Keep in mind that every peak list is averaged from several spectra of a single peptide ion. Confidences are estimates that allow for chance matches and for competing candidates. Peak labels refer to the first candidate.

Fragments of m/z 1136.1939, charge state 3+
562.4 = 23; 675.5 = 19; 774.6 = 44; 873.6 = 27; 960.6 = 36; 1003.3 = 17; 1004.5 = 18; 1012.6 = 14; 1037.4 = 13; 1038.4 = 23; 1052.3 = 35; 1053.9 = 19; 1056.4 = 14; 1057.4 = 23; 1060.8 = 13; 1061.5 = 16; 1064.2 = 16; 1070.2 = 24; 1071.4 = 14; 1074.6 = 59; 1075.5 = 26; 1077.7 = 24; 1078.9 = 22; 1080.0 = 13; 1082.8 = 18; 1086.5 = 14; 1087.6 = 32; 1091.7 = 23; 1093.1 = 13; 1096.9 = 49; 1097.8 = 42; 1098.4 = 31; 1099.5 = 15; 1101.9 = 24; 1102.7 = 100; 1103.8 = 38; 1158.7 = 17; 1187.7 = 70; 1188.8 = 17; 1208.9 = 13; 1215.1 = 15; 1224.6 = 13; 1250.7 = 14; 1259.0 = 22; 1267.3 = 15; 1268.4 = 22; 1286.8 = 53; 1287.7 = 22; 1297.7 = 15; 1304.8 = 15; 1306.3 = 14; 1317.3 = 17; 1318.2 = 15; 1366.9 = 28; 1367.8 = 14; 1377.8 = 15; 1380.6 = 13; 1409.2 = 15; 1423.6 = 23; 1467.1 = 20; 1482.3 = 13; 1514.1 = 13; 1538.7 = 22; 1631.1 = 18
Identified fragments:
562.4: y5
675.5: y6 +I
774.6: y7 +V
873.6: y8 +V
960.6: y9 +S
1074.6: y10 +N
1187.7: y11 +L
1286.8: y12 +V
1096.9: y20^2+
1004.5: b17^2+
1317.3: b23^2+
1366.9: b24^2+ +V
1215.1: b21-18^2+ or y22-18^2+
1631.1: b29^2+ or y29-17^2+
1075.5: y10 iso1
1188.8: y11 iso1
1287.7: y12 iso1
Peptide candidates:
  EEKEIDTDS(+79.97)STEGDEFDIVLNSVVISQISK [0.30]
  EEKEIDT(+79.97)DSSTEGDEFDIVLNSVVISQISK [0.30]
  EEKEIDTDSS(+79.97)TEGDEFDIVLNSVVISQISK [0.20]
  EEKEIDTDSST(+79.97)EGDEFDIVLNSVVISQISK [0.10]
Same sequence; the site is what is uncertain.

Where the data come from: Taxonomy: Plasmodium falciparum. The spectra were recorded with CID fragmentation. Fragment tolerance: 0.5 m/z.